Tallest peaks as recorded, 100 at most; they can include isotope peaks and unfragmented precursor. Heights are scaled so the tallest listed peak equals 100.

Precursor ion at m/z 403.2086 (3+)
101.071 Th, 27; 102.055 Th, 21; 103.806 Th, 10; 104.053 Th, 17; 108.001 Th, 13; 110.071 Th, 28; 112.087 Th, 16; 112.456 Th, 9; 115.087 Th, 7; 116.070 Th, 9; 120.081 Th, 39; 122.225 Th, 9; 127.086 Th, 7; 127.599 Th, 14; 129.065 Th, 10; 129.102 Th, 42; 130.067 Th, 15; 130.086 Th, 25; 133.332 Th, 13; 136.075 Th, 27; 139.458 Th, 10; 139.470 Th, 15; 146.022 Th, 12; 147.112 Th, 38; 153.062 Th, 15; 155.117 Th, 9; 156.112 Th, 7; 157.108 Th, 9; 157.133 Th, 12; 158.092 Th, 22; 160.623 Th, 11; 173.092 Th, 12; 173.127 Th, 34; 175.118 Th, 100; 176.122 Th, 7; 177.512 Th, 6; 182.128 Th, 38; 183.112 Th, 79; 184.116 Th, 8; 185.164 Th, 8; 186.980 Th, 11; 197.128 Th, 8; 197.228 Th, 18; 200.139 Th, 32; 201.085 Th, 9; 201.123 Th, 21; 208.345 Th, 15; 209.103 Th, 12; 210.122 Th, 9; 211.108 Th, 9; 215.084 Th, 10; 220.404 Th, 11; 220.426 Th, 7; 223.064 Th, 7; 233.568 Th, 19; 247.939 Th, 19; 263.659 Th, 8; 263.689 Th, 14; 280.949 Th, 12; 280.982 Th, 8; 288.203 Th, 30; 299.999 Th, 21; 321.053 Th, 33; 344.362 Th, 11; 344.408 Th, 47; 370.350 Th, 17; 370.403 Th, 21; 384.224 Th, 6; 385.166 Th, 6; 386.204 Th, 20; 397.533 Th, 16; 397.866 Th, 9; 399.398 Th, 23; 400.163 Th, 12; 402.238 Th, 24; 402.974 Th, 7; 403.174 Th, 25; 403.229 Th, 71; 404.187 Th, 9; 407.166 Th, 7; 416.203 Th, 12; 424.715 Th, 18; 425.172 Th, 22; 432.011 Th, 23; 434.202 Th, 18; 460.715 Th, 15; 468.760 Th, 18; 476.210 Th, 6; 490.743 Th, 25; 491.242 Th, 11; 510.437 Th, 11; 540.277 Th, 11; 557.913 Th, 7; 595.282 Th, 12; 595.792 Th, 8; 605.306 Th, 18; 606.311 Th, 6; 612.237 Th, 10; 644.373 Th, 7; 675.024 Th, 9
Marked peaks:
175.118  y1 +R
288.203  y2 +L
434.202  y8^2
490.743  y9^2 +I
540.277  y10^2 +V
157.108  y1-H2O
158.092  y1-NH3
210.122  b2-H2O
211.108  b2-NH3
101.071  a1
200.139  a2
397.533  parent-NH3^3
112.087  imm(R-NH3)
176.122  y1 M+1
397.866  parent-NH3^3 M+1
491.242  y9^2 M+1
First choice: QVIGQVAADLR plus a calcium ion in place of two protons (+37.947 Da), site not determined
Estimated confidence: 90%
From protein: Large ribosomal subunit protein uL6 (rplF, P0AG57); Protein positions: 139-149; Observed mass: 1206.604 Da

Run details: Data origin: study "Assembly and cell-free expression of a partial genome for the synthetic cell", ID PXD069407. Recorded for this sample: material: cell-free expression reaction (PURE system); time: 16 h at 37 °C; extract: tryptic digest. Protein digestion was performed with trypsin. MS/MS acquired on Q Exactive.